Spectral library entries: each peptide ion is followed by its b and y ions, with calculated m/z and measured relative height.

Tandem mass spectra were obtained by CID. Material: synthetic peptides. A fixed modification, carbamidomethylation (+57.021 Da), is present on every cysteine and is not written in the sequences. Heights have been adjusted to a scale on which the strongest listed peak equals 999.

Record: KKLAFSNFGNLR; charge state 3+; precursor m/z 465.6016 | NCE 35
175.119 30 y_1
201.627 20 y_3++
288.203 40 y_2
294.697 20 b_5++
303.672 180 y_5++
338.213 20 b_6++
360.693 70 y_6++
370.281 20 b_3
395.235 110 b_7++
402.246 110 y_3
404.209 60 y_7++
441.318 30 b_4
459.267 999 y_4
477.743 30 y_8++
497.279 30 b_9++
513.262 20 y_9++
554.301 20 b_10++
569.804 30 y_10++
588.387 90 b_5
606.336 350 y_5
633.851 110 y_11++
675.419 70 b_6
720.379 70 y_6
789.462 70 b_7
807.411 30 y_7

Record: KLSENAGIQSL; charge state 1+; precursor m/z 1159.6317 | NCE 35
347.193 20 y_3
458.261 30 b_4
517.298 20 y_5
572.304 180 b_5
588.335 40 y_6
643.341 200 b_6
700.362 150 b_7
702.378 100 y_7
813.446 999 b_8
831.421 20 y_8
918.453 60 y_9
941.505 789 b_9
1028.537 549 b_10
1031.537 100 y_10

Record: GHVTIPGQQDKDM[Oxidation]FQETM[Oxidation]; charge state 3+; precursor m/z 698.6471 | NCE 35
267.101 120 y_2
294.156 40 b_3
395.204 20 b_4
396.144 70 y_3
459.743 30 b_9++
508.288 180 b_5
524.202 70 y_4
531.218 10 y_8++
581.304 30 b_11++
588.731 10 y_9++
605.341 30 b_6
638.818 70 b_12++
652.760 60 y_10++
662.362 20 b_7
671.271 200 y_5
712.335 140 b_13++
745.300 10 y_12++
785.870 380 b_14++
790.421 30 b_8
793.827 210 y_13++
818.306 40 y_6
850.369 719 y_14++
900.893 40 y_15++
914.420 999 b_16++
918.479 20 b_9
933.333 70 y_7
950.427 20 y_16++
964.944 909 b_17++
1033.506 20 b_10
1061.428 10 y_8
1176.455 20 y_9

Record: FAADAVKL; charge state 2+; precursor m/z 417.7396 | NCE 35
132.102 40 y_1
219.113 450 b_2
260.197 120 y_2
290.150 100 b_3
352.192 30 b_7++
359.265 60 y_3
405.177 90 b_4
430.302 90 y_4
476.214 50 b_5
545.329 180 y_5
575.282 170 b_6
616.366 999 y_6
687.404 110 y_7
703.377 100 b_7

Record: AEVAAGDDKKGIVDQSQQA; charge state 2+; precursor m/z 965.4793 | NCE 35
300.155 50 b_3
371.193 90 b_4
433.204 100 y_4
442.230 110 b_5
499.251 60 b_6
521.762 20 b_11++
537.283 20 y_10++
561.263 260 y_5
601.330 50 y_11++
614.278 90 b_7
658.844 150 y_12++
676.290 40 y_6
685.352 90 b_14++
729.305 240 b_8
744.868 200 y_14++
775.358 160 y_7
780.387 360 y_15++
792.897 90 b_16++
815.905 539 y_16++
856.926 310 b_17++
857.400 280 b_9
865.439 959 y_17++
888.442 90 y_8
920.955 999 b_18++
929.961 270 y_18++
945.464 160 y_9
985.495 460 b_10
1042.516 110 b_11
1073.559 130 y_10
1155.600 490 b_12
1201.654 739 y_11
1254.669 500 b_13
1316.680 320 y_12
1369.696 839 b_14
1431.707 80 y_13
1488.729 160 y_14
1497.754 240 b_15
1559.766 60 y_15
1584.786 90 b_16
1630.803 20 y_16

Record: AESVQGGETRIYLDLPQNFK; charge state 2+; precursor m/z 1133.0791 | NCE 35
408.224 50 y_3
536.283 20 y_4
572.267 20 b_6
633.336 290 y_5
746.420 569 y_6
847.449 10 y_14++
861.446 70 y_7
875.960 40 y_15++
929.471 20 b_17++
939.989 30 y_16++
974.531 50 y_8
986.492 20 b_18++
989.523 20 y_17++
1015.480 100 b_10
1033.039 200 y_18++
1060.026 30 b_19++
1097.561 10 y_19++
1250.678 30 y_10
1291.628 90 b_12
1404.712 150 b_13
1406.779 20 y_11
1507.827 60 y_12
1519.739 999 b_14
1632.823 500 b_15
1750.912 30 y_15
1857.934 30 b_17
1971.977 20 b_18

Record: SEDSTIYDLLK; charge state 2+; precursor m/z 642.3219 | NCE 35
217.082 200 b_2
260.197 50 y_2
332.109 190 b_3
373.281 70 y_3
419.141 110 b_4
488.308 240 y_4
520.189 100 b_5
534.285 10 y_9++
598.806 50 y_10++
633.273 719 b_6
651.371 869 y_5
764.455 609 y_6
796.336 80 b_7
865.503 360 y_7
911.363 50 b_8
952.535 320 y_8
1024.447 60 b_9
1067.562 999 y_9
1137.531 120 b_10

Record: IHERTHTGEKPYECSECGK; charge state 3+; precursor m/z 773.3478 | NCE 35
251.150 60 b_2
364.165 90 y_3
380.193 30 b_3
438.228 30 b_7++
493.208 30 y_4
516.692 20 y_8++
531.260 200 b_9++
536.294 50 b_4
565.218 150 y_9++
580.240 30 y_5
595.307 639 b_10++
629.266 150 y_10++
637.342 40 b_5
643.834 50 b_11++
693.787 20 y_11++
722.298 60 y_12++
725.365 100 b_12++
740.270 210 y_6
789.887 70 b_13++
841.351 10 y_14++
869.313 150 y_7
875.448 20 b_7
891.875 30 y_15++
932.470 50 b_8
969.925 110 y_16++
977.939 310 b_16++
1032.376 110 y_8
1034.447 180 y_17++
1057.955 80 b_17++
1061.512 200 b_9
1086.465 140 b_18++
1102.976 20 y_18++
1129.429 999 y_9
1189.607 150 b_10
1257.524 20 y_10

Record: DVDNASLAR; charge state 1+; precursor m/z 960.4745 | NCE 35
446.272 10 y_4
515.210 30 b_5
517.309 30 y_5
631.352 999 y_6
715.326 10 b_7
746.379 40 y_7
786.363 20 b_8
845.448 689 y_8

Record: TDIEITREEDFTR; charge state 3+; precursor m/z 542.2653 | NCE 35
175.119 10 y_1
217.082 140 b_2
330.166 70 b_3
415.224 40 b_7++
423.235 90 y_3
459.209 70 b_4
476.728 110 y_7++
479.746 30 b_8++
527.252 200 y_8++
572.293 40 b_5
583.794 320 y_9++
601.780 30 b_10++
648.315 619 y_10++
667.305 30 y_5
673.340 20 b_6
704.857 999 y_11++
725.838 10 b_12++
762.370 140 y_12++
796.347 40 y_6

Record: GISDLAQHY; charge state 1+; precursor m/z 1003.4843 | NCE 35
319.140 110 y_2
373.172 10 b_4
447.199 40 y_3
486.256 40 b_5
518.236 90 y_4
557.293 70 b_6
631.320 190 y_5
685.352 90 b_7
746.347 60 y_6
822.410 999 b_8
833.379 180 y_7

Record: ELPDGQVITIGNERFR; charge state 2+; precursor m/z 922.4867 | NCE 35
478.288 20 y_3
496.767 10 y_8++
695.383 999 y_12++
721.374 20 y_5
752.897 10 y_13++
761.897 50 b_14++
778.395 20 y_6
801.423 70 y_14++
857.965 150 y_15++
891.480 20 y_7
992.527 20 y_8

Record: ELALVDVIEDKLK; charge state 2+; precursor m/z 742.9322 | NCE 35
243.134 50 b_2
260.197 25 y_2
314.171 125 b_3
388.292 125 y_3
427.255 100 b_4
480.274 50 y_8++
503.319 125 y_4
526.324 75 b_5
529.808 50 y_9++
586.350 100 y_10++
613.337 75 b_11++
621.869 425 y_11++
632.361 175 y_5
641.350 100 b_6
678.411 75 y_12++
745.445 100 y_6
844.514 400 y_7
853.503 50 b_8
959.541 999 y_8
982.546 25 b_9
1058.609 699 y_9
1097.573 50 b_10
1171.693 175 y_10
1242.730 125 y_11
1338.751 75 b_12